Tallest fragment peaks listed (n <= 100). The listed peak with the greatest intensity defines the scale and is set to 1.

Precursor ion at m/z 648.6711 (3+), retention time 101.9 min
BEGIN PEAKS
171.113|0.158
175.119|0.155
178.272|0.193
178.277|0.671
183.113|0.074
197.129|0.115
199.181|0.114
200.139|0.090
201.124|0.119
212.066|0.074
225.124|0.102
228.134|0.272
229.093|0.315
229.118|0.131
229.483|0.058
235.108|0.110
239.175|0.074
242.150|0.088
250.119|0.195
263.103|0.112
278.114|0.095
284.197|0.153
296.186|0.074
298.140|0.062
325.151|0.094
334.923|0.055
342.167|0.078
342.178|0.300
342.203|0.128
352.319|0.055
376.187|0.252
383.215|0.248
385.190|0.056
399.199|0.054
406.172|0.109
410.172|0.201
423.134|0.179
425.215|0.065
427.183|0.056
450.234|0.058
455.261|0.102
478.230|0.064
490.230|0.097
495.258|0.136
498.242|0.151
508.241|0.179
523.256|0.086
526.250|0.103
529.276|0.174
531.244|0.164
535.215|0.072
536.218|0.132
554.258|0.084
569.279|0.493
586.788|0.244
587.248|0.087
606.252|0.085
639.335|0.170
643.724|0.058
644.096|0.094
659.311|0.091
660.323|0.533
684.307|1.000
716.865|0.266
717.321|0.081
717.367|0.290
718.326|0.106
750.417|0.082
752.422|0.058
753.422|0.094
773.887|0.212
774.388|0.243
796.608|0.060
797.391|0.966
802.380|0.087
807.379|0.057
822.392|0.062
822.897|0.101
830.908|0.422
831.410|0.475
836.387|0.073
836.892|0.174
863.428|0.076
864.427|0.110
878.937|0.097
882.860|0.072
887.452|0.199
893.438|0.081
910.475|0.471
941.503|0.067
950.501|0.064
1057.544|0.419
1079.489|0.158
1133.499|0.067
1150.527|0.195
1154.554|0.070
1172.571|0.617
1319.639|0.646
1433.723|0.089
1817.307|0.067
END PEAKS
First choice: GLINNLFDFLLDADHAR
P(correct): 0.99
Calculated monoisotopic mass: 1942.9901 Da
Mass error: +0.7 ppm
Cleavages seen: 14 of 16
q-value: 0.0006
Protein: E3 ubiquitin-protein ligase TOM1 (TOM1, Q03280)
Location: 627-643
Precursor neutral mass: 1942.991 Da
Interpreted peaks: 684.31: y6, 797.39: y7, 1319.64: y11, 1172.57: y10, 660.32: y11 2+, 569.28: y5, 831.41: y14 2+ iso1, 910.48: y8, 830.91: y14 2+, 1057.54: y9, 229.09: NN internal, 342.18: INN internal, 717.37: y12 2+ iso1, 228.13: IN internal, 716.87: y12 2+, 376.19: LFD internal, 383.22: y3, 586.79: y10 2+, 774.39: y13 2+ iso1, 773.89: y13 2+, 410.17: FDF internal, 529.28: y9 2+, 171.11: b2, 175.12: y1, 284.20: b3, 498.24: y4, 495.26: b5-NH3, 229.12: LD internal, 342.20: LLD internal, 201.12: LD-CO internal, 263.10: FD internal, 235.11: FD-CO internal, 455.26: LINN internal, 822.90: y14-NH3 2+ iso1, 490.23: NLFD internal, 878.94: y15-NH3 2+, 200.14: IN-CO internal, 523.26: LFDF internal, 1154.55: y10-H2O, 822.39: y14-NH3 2+, 399.20: y7 2+

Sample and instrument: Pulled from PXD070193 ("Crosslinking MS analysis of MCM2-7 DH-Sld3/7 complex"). Sample from Saccharomyces cerevisiae. Conditions of this sample: run type: fraction series; material: purified MCM2-7 double hexamer-Sld3/Sld7 protein complex; treatment: BS3 crosslinking; dose: 5 mM BS3; extract: tryptic peptides, size exclusion enriched crosslinked peptides; fraction: SEC fraction 8. The protein sample was treated with trypsin for digestion. MS used: Orbitrap Fusion Lumos.